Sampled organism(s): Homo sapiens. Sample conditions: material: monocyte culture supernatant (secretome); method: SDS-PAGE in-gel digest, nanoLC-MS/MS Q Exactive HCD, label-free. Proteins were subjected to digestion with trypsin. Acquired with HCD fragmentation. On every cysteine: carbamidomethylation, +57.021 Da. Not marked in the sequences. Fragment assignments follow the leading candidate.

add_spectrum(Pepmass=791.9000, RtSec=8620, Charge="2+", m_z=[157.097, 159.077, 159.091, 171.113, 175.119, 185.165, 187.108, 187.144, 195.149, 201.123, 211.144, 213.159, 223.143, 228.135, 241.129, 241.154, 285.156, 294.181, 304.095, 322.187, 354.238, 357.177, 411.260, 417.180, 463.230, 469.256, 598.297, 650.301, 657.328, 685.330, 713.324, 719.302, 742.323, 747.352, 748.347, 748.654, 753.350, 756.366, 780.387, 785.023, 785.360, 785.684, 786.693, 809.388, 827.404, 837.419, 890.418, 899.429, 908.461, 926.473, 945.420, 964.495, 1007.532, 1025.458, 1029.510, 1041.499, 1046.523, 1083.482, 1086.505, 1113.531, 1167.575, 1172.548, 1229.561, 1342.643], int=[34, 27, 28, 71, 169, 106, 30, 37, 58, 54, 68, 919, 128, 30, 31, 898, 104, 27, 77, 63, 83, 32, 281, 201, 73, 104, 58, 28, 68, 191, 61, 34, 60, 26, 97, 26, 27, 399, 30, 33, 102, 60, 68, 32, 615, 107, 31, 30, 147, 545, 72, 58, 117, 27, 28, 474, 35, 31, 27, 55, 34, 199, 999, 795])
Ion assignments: 175.119 (y1), 322.187 (y2), 469.256 (y3), 598.297 (y4), 685.330 (y5), 756.366 (y6), 827.404 (y7), 926.473 (y8), 1041.499 (y9), 1172.548 (y10), 1229.561 (y11), 1342.643 (y12), 241.154 (b2), 354.238 (b3), 411.260 (b4), 657.328 (b6), 809.388 (y7-H2O), 908.461 (y8-H2O), 223.143 (b2-H2O), 213.159 (a2), 159.077 (AS internal), 171.113 (IG internal), 304.095 (GMD internal), 357.177 (DVAA internal), 417.180 (IGMD internal)
Assignment: [+42.0106]-VVIGMDVAASEFFR
Conf.: 0.99
Modifications: acetylation on the N-terminus
Elemental formula: C72H111N17O21S
Protein: Alpha-enolase (ENO1, P06733)